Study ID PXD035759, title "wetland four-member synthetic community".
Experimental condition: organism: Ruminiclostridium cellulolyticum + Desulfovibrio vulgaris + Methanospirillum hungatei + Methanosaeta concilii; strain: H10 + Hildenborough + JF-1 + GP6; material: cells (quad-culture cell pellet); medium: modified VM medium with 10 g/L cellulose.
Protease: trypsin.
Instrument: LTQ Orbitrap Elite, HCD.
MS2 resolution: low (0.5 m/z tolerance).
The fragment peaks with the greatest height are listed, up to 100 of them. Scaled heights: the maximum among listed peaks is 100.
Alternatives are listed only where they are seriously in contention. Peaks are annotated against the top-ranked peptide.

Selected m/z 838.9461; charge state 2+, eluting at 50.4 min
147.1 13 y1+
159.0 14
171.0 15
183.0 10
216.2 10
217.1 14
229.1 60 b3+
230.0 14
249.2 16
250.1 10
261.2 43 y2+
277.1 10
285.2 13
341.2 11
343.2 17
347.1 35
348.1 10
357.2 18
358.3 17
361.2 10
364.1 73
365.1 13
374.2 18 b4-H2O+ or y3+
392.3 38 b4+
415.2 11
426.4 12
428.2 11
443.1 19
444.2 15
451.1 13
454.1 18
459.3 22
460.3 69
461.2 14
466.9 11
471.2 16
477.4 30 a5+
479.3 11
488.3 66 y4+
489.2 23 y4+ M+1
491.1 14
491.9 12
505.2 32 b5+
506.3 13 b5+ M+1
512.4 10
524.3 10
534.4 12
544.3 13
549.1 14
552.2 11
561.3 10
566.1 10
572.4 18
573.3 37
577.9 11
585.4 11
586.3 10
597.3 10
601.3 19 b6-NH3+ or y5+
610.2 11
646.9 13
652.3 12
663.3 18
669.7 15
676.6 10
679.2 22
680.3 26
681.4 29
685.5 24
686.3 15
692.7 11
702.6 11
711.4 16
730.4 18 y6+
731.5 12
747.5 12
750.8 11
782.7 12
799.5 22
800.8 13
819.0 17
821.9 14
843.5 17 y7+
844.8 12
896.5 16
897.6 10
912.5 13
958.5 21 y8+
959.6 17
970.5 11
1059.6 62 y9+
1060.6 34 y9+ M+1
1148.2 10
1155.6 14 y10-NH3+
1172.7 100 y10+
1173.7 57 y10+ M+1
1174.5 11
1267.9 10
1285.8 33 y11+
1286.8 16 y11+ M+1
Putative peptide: GGNYILTDIEININK (confident)
PTMs: none; Calculated mass: 1675.8781 Da; Precursor mass error: -0.3 ppm; Matched intensity: 37%; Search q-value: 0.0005; Taxon: Ruminiclostridium cellulolyticum; Measured neutral mass: 1675.878 Da; Peptide ends: one end was not made by the enzyme; Residues whose order the peaks leave open: G1-N3, E10-I11, N12-I13